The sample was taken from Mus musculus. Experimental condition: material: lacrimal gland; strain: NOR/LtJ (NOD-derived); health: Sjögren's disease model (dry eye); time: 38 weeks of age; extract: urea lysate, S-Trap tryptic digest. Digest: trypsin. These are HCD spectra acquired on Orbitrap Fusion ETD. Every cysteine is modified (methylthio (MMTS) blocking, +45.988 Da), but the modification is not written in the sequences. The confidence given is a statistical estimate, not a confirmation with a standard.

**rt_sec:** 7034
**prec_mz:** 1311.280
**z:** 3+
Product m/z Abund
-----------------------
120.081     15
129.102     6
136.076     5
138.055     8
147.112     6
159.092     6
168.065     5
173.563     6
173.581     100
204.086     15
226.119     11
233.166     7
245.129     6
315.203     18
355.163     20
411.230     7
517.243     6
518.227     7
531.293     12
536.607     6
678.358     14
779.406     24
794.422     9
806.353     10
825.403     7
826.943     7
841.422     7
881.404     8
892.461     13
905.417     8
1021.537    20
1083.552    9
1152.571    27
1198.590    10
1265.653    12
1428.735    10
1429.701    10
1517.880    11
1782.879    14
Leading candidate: IFGEFSSSPFGDFQNVFDQPQEYIMELTFNQAAK
Confidence: 0.90
Mods: none | Formula: C181H255N41O56S | Bond coverage: 9 of 33
Fragment annotation: {"imm F": 120.081, "y1-H2O": 129.102, "imm Y": 136.076, "y1": 147.112, "a2": 233.166, "int PQE": 355.163, "int PQEY": 518.227, "y5": 531.293, "y6": 678.358, "y7": 779.406, "y9": 1021.537, "y10": 1152.571, "y11": 1265.653, "y12": 1428.735, "y15": 1782.879}